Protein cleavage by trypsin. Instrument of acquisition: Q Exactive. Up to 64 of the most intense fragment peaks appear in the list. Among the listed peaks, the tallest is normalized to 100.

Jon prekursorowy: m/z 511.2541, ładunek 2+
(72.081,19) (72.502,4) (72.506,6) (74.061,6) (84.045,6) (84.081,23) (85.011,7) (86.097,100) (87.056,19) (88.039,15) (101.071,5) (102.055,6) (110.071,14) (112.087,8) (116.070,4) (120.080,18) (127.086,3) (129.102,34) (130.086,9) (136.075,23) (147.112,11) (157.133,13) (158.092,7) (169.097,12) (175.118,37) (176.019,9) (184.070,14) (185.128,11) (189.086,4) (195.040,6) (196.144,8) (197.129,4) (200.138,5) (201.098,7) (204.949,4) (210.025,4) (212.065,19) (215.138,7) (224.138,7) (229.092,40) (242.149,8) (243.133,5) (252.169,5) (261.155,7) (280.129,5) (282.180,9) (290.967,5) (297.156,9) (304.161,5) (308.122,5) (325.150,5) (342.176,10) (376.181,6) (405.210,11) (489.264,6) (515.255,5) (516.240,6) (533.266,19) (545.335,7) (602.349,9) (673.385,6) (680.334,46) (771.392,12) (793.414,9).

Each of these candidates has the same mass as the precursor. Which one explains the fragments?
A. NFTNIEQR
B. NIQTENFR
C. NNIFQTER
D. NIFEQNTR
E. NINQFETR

C
Matches among the b and y ions: 1 for A, 1 for B, 8 for C, 1 for D and 4 for E.

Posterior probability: 0.99
Assigned peaks: y1 (175.118) | y2 (304.161) | y3 (405.210) | y4 (533.266) | y5 (680.334) | y6 (793.414) | b2 (229.092) | b3 (342.176) | y1-NH3 (158.092) | y4-H2O (515.255) | y4-NH3 (516.240) | b2-NH3 (212.065) | b3-NH3 (325.150) | a1 (87.056) | a2 (201.098) | Imm-T (74.061) | Imm-E-H2O (84.045) | Imm-L/I (86.097) | Imm-Q (101.071) | Imm-E (102.055) | Imm-R-NH3 (112.087) | Imm-F (120.080)